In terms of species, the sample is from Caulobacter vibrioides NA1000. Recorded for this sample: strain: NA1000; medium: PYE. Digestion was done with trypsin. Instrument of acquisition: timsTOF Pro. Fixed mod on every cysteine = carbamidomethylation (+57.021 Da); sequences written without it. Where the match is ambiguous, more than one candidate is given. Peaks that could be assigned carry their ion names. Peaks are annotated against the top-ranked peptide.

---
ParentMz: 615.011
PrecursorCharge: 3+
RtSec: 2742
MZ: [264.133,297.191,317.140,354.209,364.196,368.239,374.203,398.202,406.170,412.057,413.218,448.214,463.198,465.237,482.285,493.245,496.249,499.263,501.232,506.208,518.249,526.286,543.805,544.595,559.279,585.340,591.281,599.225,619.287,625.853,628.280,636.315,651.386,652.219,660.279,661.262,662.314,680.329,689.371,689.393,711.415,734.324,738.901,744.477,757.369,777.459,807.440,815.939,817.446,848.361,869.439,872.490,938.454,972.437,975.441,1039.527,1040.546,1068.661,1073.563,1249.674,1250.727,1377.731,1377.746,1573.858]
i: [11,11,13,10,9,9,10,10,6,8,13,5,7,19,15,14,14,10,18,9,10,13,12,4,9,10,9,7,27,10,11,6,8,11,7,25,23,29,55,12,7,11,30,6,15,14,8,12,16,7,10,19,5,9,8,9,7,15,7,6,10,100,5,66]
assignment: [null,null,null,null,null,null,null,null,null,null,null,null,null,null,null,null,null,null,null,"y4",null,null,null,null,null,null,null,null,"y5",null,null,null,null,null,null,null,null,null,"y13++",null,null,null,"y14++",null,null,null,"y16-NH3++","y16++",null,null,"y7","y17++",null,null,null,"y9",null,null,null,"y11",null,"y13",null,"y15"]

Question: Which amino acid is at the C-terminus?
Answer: E = glutamate.

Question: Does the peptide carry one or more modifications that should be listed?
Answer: No, none.

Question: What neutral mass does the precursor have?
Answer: 1842.011 Da, the result of (m/z minus 1.00728) times 3.

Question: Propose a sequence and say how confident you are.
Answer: VLGPVGAPIGLHLIKDDE (secure, 99%)

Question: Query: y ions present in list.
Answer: y4, y5, y7, y9, y11, y13, y14, y15, y16 and y17.

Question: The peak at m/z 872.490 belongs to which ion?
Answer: At m/z 872.490: y17++, corresponding to the last 17 residues (LGPVGAPIGLHLIKDDE), charge 2+.